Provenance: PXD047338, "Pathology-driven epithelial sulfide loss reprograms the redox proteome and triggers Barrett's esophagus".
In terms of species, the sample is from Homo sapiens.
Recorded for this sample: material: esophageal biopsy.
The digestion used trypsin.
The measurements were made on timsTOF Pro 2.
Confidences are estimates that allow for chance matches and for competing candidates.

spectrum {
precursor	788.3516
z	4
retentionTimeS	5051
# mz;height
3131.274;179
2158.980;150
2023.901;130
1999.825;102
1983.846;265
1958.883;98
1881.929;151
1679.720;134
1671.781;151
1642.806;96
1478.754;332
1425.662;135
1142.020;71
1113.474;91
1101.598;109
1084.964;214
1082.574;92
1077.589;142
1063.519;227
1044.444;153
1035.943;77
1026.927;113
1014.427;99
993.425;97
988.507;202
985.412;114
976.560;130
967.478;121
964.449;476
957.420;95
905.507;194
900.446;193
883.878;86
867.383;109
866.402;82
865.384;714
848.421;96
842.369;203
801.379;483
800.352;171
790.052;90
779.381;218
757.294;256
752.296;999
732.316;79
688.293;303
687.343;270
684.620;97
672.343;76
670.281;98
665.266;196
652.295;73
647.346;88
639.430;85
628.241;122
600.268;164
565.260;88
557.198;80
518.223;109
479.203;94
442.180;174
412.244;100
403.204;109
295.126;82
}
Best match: MFFDAELSQM[+31.9898]QTHVSDTSVVLSM[+15.9949]DNNR
Confidence in the match: 0.25
Other possibilities: M[+31.9898]FFDAELSQMQTHVSDTSVVLSM[+15.9949]DNNR (0.05); none of these (0.70)
Ion assignments (first sequence):
  752.30 y6
  865.38 y7
  801.38 y7-CH4SO
  964.45 y8
  1063.52 y9
  1084.96 b19-H2O^2
  665.27 y5
  900.45 y8-CH4SO
  1044.44 b18^2
  1671.78 y15-H2O
  1679.72 b14-H2O
  403.20 y3
  883.88 b15-H2O^2